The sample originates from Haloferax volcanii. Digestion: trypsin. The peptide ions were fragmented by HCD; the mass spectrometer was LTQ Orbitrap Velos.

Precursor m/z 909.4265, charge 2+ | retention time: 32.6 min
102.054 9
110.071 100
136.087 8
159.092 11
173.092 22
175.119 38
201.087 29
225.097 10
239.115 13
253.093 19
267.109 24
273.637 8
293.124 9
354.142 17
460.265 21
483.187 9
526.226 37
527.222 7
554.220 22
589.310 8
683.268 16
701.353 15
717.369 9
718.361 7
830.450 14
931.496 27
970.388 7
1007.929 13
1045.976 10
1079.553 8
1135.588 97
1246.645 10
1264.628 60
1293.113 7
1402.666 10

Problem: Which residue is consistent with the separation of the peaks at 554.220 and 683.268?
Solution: Difference 129.048, in line with glutamate (E) (residue mass 129.043).

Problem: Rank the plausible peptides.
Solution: AETDHEGFTLQEWVR - 99%

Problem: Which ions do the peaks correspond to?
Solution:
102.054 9 imm(E)
110.071 100 imm(H)
136.087 8 ?
159.092 11 imm(W)
173.092 22 a2
175.119 38 y1
201.087 29 b2
225.097 10 int. DH-28
239.115 13 int. HE-28
253.093 19 int. DH
267.109 24 int. HE
273.637 8 ?
293.124 9 ?
354.142 17 int. TDH
460.265 21 y3
483.187 9 int. ETDH
526.226 37 a5
527.222 7 ?
554.220 22 b5
589.310 8 y4
683.268 16 b6
701.353 15 y11^2+
717.369 9 y5
718.361 7 ?
830.450 14 y6
931.496 27 y7
970.388 7 b9-18
1007.929 13 ?
1045.976 10 ?
1079.553 8 ?
1135.588 97 y9
1246.645 10 ?
1264.628 60 y10
1293.113 7 ?
1402.666 10 ?

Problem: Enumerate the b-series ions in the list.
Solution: b2, b5 and b6.

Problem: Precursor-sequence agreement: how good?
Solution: Against the calculated m/z of 909.4263, the error is +0.2 ppm.

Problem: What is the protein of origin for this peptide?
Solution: Dihydrofolate reductase HdrA (hdrA, P15093), residues 143 to 157.

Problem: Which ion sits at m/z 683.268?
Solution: Ion: b6. m/z: 683.268. Corresponds to the first 6 residues (AETDHE), charge 1+.